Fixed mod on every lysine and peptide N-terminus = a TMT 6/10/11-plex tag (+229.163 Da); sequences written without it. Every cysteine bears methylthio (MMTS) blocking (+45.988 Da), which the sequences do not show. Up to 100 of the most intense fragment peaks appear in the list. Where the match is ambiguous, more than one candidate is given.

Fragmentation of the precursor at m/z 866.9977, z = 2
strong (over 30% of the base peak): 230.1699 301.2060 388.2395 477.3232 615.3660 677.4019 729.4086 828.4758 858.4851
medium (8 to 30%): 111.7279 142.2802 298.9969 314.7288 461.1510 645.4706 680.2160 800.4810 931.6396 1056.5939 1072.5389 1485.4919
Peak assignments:
intact tag 230.1699
b1 301.2060
b2 388.2395
y2 477.3232
b4 615.3660
y4 677.4019
b5 729.4086
a6 800.4810
b6 828.4758
prec-NH3++ 858.4851
b8 1056.5939
Top hit: ASVQNVLDEATK [almost certain]
PTMs: only the fixed ones
Theoretical neutral mass: 1731.9773 Da
Precursor mass error: +2.1 ppm
Explained intensity: 69%
Bond coverage: 7 of 11
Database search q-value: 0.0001
Observed mass: 1731.981 Da
Order taken from the database: V3-Q4, L7-D8, E9-A10, T11-K12

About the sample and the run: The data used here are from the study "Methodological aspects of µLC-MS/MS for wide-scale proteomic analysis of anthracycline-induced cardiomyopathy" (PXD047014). organism=Oryctolagus cuniculus. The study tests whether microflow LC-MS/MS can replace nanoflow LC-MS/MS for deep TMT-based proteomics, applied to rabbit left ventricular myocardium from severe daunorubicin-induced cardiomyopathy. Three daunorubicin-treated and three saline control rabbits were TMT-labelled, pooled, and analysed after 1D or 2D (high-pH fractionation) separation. Experimental condition: strain: New Zealand White; material: left ventricular myocardium; tmt channels: daunorubicin-treated and saline control, 3 animals each. Digestion of the proteins employed trypsin. Data were collected with HCD fragmentation on Q Exactive.